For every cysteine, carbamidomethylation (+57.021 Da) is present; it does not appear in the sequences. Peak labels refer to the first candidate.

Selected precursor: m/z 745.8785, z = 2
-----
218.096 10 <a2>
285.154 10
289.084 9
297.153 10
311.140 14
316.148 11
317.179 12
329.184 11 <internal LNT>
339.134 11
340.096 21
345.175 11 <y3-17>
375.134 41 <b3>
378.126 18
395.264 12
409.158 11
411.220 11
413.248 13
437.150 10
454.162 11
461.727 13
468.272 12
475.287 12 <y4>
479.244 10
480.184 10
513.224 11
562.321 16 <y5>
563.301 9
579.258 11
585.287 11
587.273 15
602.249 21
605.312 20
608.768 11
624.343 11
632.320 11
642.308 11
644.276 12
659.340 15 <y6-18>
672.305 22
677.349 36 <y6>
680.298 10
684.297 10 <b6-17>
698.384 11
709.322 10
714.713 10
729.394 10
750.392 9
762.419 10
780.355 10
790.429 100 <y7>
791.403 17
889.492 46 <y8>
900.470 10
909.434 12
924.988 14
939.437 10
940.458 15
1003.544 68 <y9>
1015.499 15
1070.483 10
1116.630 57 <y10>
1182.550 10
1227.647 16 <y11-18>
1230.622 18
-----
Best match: NMELNVLDSLNTK
Posterior probability: 0.99
Calculated monoisotopic mass: 1489.7446 Da
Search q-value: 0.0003
Protein: AP-3 complex subunit delta-1 (Ap3d1, O54774)
Residues: 1009-1021

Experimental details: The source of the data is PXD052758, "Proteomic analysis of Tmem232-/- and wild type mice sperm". The sample was taken from Mus musculus. Sample conditions: material: sperm from caudal epididymis; time: 8 weeks old; multiplexed genotypes: Tmem232 knockout and wild type. The protein sample was treated with trypsin for digestion. Measurements were performed with timsTOF Pro as the instrument. Fragments with a clear isotope pattern were recalculated as singly charged ions.